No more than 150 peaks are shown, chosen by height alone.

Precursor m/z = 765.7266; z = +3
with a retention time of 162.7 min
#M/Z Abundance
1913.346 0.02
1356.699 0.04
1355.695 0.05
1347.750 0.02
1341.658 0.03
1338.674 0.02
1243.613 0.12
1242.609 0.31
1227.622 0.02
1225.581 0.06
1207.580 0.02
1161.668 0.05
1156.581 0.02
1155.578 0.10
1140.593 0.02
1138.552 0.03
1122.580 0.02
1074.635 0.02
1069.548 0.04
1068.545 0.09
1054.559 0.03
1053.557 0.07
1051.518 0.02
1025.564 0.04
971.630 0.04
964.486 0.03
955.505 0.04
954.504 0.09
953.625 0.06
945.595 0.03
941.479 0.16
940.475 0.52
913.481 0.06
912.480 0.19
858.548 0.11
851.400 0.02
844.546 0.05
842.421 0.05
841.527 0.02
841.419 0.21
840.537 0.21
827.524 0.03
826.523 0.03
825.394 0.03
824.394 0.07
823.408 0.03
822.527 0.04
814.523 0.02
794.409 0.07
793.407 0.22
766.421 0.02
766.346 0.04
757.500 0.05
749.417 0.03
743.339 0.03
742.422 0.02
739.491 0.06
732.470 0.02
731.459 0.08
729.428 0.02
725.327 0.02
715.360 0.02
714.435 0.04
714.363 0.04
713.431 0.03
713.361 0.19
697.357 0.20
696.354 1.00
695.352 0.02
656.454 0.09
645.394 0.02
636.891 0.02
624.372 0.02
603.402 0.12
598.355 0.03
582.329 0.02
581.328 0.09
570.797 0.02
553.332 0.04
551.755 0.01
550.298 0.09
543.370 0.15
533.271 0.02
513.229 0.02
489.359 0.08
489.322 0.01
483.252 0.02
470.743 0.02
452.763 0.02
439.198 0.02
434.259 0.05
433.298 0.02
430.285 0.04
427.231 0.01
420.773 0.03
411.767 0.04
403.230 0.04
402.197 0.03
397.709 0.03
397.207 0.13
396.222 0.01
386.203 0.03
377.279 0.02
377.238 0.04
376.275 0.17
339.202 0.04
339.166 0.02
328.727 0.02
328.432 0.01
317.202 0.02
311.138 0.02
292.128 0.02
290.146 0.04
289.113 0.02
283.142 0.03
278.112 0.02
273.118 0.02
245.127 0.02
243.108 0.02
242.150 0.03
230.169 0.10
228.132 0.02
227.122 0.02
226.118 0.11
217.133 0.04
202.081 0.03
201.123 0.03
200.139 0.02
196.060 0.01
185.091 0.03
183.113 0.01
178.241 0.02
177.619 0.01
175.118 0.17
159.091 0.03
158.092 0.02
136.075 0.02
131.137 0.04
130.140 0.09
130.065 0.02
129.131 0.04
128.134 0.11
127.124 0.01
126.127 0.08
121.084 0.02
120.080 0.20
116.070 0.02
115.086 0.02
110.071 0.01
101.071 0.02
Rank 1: (tmt)-FGFDPFISSNIQYFLDR
Confidence in the match: near certain
Other possibilities: none close
Mods: a TMT 6/10/11-plex tag on the N-terminus; Calculated mass: 2294.1575 Da; Backbone bonds with an ion: 16 of 16; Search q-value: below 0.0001; Protein: Protein-serine/threonine kinase (PDK3, A0ABI7YB08); Residues: 137-153; Measured neutral mass: 2294.158 Da
Labelled peaks: 101.071: imm(Q), 120.080: imm(F), 121.084: imm(F) 13C, 126.127: tag reporter, 127.124: tag reporter, 128.134: tag reporter, 129.131: tag reporter, 130.140: tag reporter, 131.137: tag reporter, 136.075: imm(Y), 158.092: y1-NH3+, 175.118: y1+, 183.113: IS-H2O internal, 200.139: NI-CO internal, 201.123: IS internal, 202.081: SN internal, 217.133: PF-CO internal, 228.132: NI internal, 230.169: intact tag, 242.150: IQ internal, 245.127: PF internal, 273.118: y2-NH3+, 283.142: YF-CO internal, 289.113: SSN internal, 290.146: y2+, 292.128: QY internal, 311.138: YF internal, 377.238: b1+, 386.203: y3-NH3+, 402.197: ISSN internal, 403.230: y3+, 434.259: b2+, 439.198: QYF internal, 533.271: y4-NH3+, 550.298: y4+, 553.332: a3+, 581.328: b3+, 582.329: b3+ 13C, 695.352: y5-H2O+, 696.354: b4+, 697.357: b4+ 13C, 713.361: y5+, 714.363: y5+ 13C, 715.360: y5+ 13C2, 793.407: b5+, 794.409: b5+ 13C, 823.408: y6-H2O+, 824.394: y6-NH3+, 825.394: y6-NH3+ 13C, 841.419: y6+, 842.421: y6+ 13C, 912.480: a6+, 913.481: a6+ 13C, 940.475: b6+, 941.479: b6+ 13C, 954.504: y7+, 955.505: y7+ 13C, 1025.564: a7+, 1051.518: y8-NH3+, 1053.557: b7+, 1054.559: b7+ 13C, 1068.545: y8+, 1069.548: y8+ 13C, 1122.580: b8-H2O+, 1138.552: y9-NH3+, 1140.593: b8+, 1155.578: y9+, 1156.581: y9+ 13C, 1225.581: y10-NH3+, 1227.622: b9+, 1242.609: y10+, 1243.613: y10+ 13C, 1338.674: y11-NH3+, 1341.658: b10+, 1355.695: y11+, 1356.699: y11+ 13C

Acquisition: Sample: Felis catus. Experimental condition: material: kidney medulla. Cleaved with trypsin. MS instrument: Orbitrap Fusion Lumos.